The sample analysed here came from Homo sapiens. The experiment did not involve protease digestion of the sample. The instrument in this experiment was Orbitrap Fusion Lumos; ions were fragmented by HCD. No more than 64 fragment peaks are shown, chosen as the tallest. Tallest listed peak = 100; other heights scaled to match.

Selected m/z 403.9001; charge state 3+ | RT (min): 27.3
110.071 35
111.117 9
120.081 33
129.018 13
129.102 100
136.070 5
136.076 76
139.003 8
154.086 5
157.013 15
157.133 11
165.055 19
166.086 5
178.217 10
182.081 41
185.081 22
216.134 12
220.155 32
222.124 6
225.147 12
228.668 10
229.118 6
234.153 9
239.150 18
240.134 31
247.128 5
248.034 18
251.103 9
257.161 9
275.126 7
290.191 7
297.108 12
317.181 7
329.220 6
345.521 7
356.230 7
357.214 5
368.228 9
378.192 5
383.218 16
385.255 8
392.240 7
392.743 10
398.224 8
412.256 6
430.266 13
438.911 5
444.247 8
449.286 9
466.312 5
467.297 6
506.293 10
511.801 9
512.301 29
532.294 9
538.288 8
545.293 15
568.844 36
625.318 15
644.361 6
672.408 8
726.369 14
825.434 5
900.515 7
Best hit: KQKVTSKIDY
How sure: almost certain, 99%
Competing matches: none
PTMs: none
Monoisotopic mass: 1208.6765 Da
Intensity explained: 41%
Bonds covered: 7 of 9
Protein match: Dedicator of cytokinesis protein 2 (DOCK2, Q92608)
Residues: 145-154
Measured neutral mass: 1208.678 Da
Order taken from the database: K1-Q2, K7-I8
Matched peaks: {"b(2)-H2O++": 120.081, "immonium Y": 136.076, "y(1)": 182.081, "b(4)-NH3++": 234.153, "b(2)-H2O": 239.150, "b(2)-NH3": 240.134, "b(2)": 257.161, "y(2)": 297.108, "internal TSK": 317.181, "internal KVT": 329.220, "internal QKV": 356.230, "internal KID": 357.214, "b(3)-NH3": 368.228, "b(3)": 385.255, "b(7)-NH3++": 392.240, "precursor-NH3+++": 398.224, "internal TSKI": 430.266, "internal SKID": 444.247, "b(4)-H2O": 466.312, "b(4)-NH3": 467.297, "b(9)-NH3++": 506.293, "y(9)-H2O++": 532.294, "y(4)": 538.288, "y(5)": 625.318, "b(6)": 672.408, "y(6)": 726.369, "y(7)": 825.434}